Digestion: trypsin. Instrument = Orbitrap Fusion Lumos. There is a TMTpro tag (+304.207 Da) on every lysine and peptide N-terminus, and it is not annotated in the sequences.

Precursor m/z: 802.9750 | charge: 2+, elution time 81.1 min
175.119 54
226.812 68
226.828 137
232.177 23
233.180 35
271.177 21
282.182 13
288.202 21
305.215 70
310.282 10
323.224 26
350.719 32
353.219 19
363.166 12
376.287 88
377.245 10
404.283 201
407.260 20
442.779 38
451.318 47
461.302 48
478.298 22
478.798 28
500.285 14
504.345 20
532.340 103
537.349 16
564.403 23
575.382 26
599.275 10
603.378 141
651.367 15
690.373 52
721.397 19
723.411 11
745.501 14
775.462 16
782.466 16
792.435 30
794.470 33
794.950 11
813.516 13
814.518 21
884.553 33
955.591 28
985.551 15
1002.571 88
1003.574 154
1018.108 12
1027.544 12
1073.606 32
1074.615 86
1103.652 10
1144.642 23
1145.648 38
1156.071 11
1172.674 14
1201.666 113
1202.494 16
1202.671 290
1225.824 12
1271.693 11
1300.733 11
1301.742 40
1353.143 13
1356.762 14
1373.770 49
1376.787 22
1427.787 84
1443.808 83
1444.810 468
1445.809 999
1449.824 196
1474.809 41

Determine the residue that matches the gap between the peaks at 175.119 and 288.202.
The residue mass of leucine or isoleucine (L/I) is 113.084, which matches the gap of 113.083.

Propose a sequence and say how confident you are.
VGAAPLAAFSQIR [almost certain, 99%]

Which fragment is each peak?
175.119: y1
271.177: y2-17
282.182: int. APL
288.202: y2
305.215: intact tag
353.219: int. AAPL
363.166: int. FSQ
376.287: a1
404.283: b1
461.302: b2
500.285: int. PLAAF
504.345: a3
532.340: b3
575.382: a4
603.378: b4
721.397: y6
792.435: y7
813.516: b6
884.553: b7
955.591: b8
985.551: y9-17
1002.571: y9
1073.606: y10
1144.642: y11
1201.666: y12

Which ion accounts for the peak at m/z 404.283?
At m/z 404.283 the ion is b1, which denotes the first residue (V), charge 1+.